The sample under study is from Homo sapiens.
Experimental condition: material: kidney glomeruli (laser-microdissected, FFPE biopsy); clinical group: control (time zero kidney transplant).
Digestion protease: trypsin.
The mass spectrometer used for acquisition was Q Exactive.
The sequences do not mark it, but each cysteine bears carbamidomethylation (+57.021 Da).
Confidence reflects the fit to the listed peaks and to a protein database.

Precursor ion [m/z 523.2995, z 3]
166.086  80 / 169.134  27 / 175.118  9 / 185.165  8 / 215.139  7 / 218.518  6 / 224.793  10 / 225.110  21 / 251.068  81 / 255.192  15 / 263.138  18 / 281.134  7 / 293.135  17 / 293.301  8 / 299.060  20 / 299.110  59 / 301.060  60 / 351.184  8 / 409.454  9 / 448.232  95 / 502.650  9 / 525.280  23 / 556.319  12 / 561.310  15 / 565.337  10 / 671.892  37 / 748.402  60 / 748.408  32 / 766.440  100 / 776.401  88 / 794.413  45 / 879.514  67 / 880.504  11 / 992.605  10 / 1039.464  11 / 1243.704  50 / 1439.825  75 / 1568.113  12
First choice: GAPVGGHILSYLLE(me)K
P(correct): 55%
Runners-up: GAPVGGHILSYLLEK(me) (30%)
Species: Homo sapiens
Neutral mass: 1566.877 Da
What each peak is (top candidate):
| m/z | ion |
|---|---|
| 448.232 | int(PVGGH) |
| 556.319 | y9-18^2 |
| 565.337 | y9^2 |
| 671.892 | y12^2 |
| 766.440 | y6 |
| 879.514 | y7 |
| 992.605 | y8 |
| 1243.704 | y11 |
| 1439.825 | y13 |